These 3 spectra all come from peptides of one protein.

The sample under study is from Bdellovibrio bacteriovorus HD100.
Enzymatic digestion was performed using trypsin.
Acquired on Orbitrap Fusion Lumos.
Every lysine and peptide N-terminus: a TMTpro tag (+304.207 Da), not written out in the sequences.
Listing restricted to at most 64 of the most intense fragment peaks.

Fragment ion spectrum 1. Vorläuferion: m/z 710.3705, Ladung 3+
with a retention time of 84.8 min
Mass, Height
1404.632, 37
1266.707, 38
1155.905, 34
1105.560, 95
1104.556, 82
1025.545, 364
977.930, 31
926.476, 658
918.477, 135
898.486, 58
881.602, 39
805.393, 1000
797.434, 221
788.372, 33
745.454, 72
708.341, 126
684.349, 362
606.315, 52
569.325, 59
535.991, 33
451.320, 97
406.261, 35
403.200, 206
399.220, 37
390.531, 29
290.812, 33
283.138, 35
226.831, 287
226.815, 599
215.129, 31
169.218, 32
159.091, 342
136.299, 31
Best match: TYDLEVWLPGQNAYR
Probability correct: 99%
Peak labels:
immonium W 159.091
internal-PGQ 283.138
y7^2 403.200
b1 406.261
b2 569.325
b3 684.349
y6 708.341
y7-NH3 788.372
b4 797.434
y7 805.393
a5 898.486
y8 918.477
b5 926.476
b6 1025.545
y9 1104.556
y9 13C 1105.560

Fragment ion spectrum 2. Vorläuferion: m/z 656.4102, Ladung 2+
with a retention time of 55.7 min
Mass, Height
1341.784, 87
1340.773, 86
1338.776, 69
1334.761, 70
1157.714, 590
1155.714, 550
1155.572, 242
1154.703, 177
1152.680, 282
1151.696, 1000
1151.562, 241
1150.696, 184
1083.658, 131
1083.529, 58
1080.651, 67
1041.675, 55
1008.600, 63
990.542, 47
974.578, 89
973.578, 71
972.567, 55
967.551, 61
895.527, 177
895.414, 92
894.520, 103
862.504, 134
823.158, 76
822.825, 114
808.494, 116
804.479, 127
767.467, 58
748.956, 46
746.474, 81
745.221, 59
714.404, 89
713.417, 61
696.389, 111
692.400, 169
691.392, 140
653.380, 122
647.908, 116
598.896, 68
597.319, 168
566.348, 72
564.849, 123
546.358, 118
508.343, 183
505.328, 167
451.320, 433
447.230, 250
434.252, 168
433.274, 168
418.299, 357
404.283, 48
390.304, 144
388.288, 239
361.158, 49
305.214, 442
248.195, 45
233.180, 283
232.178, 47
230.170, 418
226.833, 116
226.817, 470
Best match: LSGEIGK
Probability correct: 95%
Peak labels:
intact tag 305.214
a1 390.304
b1 418.299
y1 451.320
b2 505.328
y2 508.343
b4 691.392
b5 804.479
y6 894.520

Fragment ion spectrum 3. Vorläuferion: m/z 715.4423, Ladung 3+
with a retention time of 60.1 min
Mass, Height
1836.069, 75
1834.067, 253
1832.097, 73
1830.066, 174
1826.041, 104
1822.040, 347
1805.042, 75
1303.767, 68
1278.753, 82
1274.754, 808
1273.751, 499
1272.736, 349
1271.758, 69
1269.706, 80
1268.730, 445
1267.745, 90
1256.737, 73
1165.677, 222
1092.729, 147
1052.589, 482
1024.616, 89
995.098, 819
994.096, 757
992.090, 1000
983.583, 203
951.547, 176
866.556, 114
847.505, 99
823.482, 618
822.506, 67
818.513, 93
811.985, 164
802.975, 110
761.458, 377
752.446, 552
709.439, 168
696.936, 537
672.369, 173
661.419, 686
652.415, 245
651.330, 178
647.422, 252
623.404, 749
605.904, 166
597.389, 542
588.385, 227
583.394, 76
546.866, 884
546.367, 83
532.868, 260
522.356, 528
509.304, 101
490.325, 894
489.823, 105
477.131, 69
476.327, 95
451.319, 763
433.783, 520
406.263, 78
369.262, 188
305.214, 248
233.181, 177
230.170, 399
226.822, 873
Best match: KELITQAETAK
Probability correct: 99%
Peak labels:
intact tag 305.214
b1^2 369.262
b2^2 433.783
y1 451.319
b3^2 490.325
y2 522.356
b4^2 546.866
b5-H2O^2 588.385
b5^2 597.389
y3 623.404
b6-H2O^2 652.415
b6^2 661.419
b7^2 696.936
precursor-H2O^3 709.439
y4 752.446
b8^2 761.458
b9-H2O^2 802.975
b9^2 811.985
y5 823.482
b10^2 847.505
b2 866.556
y6 951.547
y7 1052.589
b4 1092.729
y8 1165.677
y9 1278.753

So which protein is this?
Serine--tRNA ligase (serS, Q6MRK1).

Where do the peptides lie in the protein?
KELITQAETAK (46-56), LSGEIGK (62-68), TYDLEVWLPGQNAYR (341-355).

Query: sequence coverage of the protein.
Together they cover 33 out of 431 residues (8%).